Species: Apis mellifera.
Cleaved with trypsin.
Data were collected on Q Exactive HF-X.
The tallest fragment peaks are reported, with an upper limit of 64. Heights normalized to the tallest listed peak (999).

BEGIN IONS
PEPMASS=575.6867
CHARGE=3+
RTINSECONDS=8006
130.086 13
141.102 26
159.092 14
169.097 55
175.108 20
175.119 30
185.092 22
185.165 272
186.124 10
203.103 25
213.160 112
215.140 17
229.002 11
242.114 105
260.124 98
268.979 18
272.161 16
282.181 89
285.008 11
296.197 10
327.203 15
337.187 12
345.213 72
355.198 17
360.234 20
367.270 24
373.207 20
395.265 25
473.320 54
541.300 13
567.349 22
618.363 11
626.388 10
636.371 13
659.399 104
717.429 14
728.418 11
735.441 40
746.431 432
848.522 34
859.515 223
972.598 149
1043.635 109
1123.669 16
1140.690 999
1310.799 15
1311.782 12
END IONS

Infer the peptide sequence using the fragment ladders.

Precursor at m/z 575.6867 and 3+, hence neutral mass 1724.038 Da.

y ions read from the C-terminal end; the starting point is water plus a proton (19.018):
y1 175.119: +156.101 = R
y2 360.234: +185.115 = K(+57.02)
y3 473.320: +113.086 = L/I
y4 659.399: +186.079 = W
y5 746.431: +87.032 = S
y6 859.515: +113.084 = L/I
y7 972.598: +113.083 = L/I
y8 1043.635: +71.037 = A
y9 1140.690: +97.055 = P
y11 1310.799: +170.109 = a gap (could be A + V, or G + L/I, in either order)
Last y -> MH+ (whole peptide): 414.25 = unidentified residues

These singly charged ions give only part of the sequence: [gap 414.25][gap 170.109]PALLSWLK[+57.0215]R. Leu and Ile weigh the same, so both are written L.

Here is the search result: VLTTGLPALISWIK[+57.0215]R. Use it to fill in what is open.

414.25 = VLTT (calculated 414.248)
170.109 = GL (calculated 170.106)
Total: 1724.035 Da calculated, 1724.038 Da from the precursor.

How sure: 90%
Marked peaks: 1140.690 y9; 746.431 y5; 185.165 a2; 859.515 y6; 972.598 y7; 213.160 b2; 1043.635 y8; 242.114 int. TTG-H2O; 659.399 y4; 260.124 int. TTG; 282.181 int. LPA; 169.097 int. PA; 473.320 y3; 735.441 b8-H2O; 848.522 b9-H2O; 175.119 y1; 141.102 int. PA-CO; 203.103 int. TT; 395.265 int. LPAL; 567.349 b6-H2O; 185.092 int. TT-H2O; 360.234 y2; 373.207 int. LTTG; 175.108 int. TT-CO; 215.140 int. LT; 1123.669 y9-NH3; 272.161 int. TGL; 1310.799 y11; 159.092 immonium W; 728.418 y5-H2O; 296.197 b3-H2O